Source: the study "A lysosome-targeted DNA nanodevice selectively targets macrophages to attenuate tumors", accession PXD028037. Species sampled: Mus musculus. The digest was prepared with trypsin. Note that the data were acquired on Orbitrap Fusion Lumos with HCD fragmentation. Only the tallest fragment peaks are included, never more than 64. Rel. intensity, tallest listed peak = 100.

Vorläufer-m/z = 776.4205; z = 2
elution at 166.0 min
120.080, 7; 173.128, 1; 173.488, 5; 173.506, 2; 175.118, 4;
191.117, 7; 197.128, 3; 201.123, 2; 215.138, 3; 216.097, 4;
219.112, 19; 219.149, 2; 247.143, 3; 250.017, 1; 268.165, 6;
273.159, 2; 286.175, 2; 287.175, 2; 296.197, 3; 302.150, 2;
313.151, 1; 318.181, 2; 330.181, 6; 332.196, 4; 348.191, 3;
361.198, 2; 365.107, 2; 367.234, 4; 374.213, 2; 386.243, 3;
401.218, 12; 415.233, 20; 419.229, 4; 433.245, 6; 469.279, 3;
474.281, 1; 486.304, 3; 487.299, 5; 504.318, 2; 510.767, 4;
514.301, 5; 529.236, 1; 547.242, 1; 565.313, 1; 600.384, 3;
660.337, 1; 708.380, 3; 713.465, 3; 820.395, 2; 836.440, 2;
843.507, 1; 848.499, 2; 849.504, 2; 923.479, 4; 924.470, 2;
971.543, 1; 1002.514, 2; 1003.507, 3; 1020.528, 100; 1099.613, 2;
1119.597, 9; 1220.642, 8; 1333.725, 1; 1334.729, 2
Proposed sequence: FALTVPSQSFLWR (high)
Mods: none
Formula: C75H110N18O18
Theoretical neutral mass: 1550.8245 Da
Intensity explained: 74%
Bonds covered: 10 of 12
Residues whose order the peaks leave open: F1-A2, S9-F10
Peak annotations:
imm(F) 120.080
int(TV-CO) 173.128
y1+ 175.118
a2+ 191.117
int(VP) 197.128
int(TV) 201.123
int(LT) 215.138
int(SQ) 216.097
b2+ 219.112
int(ALT-H2O) 268.165
int(ALT) 286.175
int(PSQ) 313.151
int(SFL-H2O) 330.181
b3+ 332.196
int(SFL) 348.191
y2+ 361.198
b4-H2O+ 415.233
b4+ 433.245
y3+ 474.281
y8++ 510.767
b5-H2O+ 514.301
int(PSQSFL) 660.337
y5+ 708.380
y6+ 836.440
y7+ 923.479
y8-H2O+ 1002.514
y8-NH3+ 1003.507
y8+ 1020.528
y9+ 1119.597
y10+ 1220.642
y11+ 1333.725